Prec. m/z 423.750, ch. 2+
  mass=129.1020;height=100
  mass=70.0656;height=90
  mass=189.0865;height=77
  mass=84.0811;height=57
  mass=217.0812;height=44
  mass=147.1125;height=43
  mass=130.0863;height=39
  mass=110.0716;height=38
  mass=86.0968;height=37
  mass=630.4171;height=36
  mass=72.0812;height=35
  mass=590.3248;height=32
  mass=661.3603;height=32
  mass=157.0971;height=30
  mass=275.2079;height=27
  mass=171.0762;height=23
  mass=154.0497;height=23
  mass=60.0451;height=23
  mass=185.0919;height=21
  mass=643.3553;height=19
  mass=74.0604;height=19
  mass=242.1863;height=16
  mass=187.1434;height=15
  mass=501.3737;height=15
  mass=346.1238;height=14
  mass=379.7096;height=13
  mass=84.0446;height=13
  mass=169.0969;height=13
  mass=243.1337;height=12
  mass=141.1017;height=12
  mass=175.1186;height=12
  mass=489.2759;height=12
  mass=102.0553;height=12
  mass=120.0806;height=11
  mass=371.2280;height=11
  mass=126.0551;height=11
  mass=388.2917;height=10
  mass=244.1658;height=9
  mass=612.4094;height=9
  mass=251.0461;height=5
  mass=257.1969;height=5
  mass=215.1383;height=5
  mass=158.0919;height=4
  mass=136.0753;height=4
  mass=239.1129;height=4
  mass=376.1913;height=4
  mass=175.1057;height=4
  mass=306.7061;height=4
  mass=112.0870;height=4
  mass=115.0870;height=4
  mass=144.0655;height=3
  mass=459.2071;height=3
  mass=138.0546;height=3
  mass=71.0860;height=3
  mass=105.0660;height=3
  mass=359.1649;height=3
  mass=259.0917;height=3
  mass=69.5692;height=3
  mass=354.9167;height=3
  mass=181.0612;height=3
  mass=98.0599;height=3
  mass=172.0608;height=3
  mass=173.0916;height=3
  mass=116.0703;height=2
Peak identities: 147.1125 [y1] | 275.2079 [y2] | 388.2917 [y3] | 501.3737 [y4] | 630.4171 [y5] | 217.0812 [b2] | 346.1238 [b3] | 459.2071 [b4] | 129.1020 [y1-H2O] | 130.0863 [y1-NH3] | 257.1969 [y2-H2O] | 612.4094 [y5-H2O] | 306.7061 [y5-H2O++] | 371.2280 [y6-H2O++] | 60.0451 [a1] | 189.0865 [a2] | 84.0446 [immonium E-H2O] | 84.0811 [immonium K-NH3] | 86.0968 [immonium L/I] | 102.0553 [immonium E]
Possible sequences:
  SEELIKK - leaning, 80%
  something else - doubtful, 20%

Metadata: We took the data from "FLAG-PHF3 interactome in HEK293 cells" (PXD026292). Taxonomy: Homo sapiens. The study identifies PHF3 as a reader of the phosphorylated RNA polymerase II C-terminal domain and a regulator of transcription and mRNA stability. This dataset maps the PHF3 interactome: FLAG-tagged PHF3 was transiently expressed in HEK293T cells and immunoprecipitated with anti-FLAG beads, with empty-vector immunoprecipitations as controls, across several independent experiments. Sample details: strain: HEK293T; material: cells (anti-FLAG immunoprecipitate); treatment: empty vector control; time: 48 h after transfection; extract: glycine eluate, trypsin digest. Proteins were cut into peptides with trypsin. These are HCD spectra acquired on Q Exactive.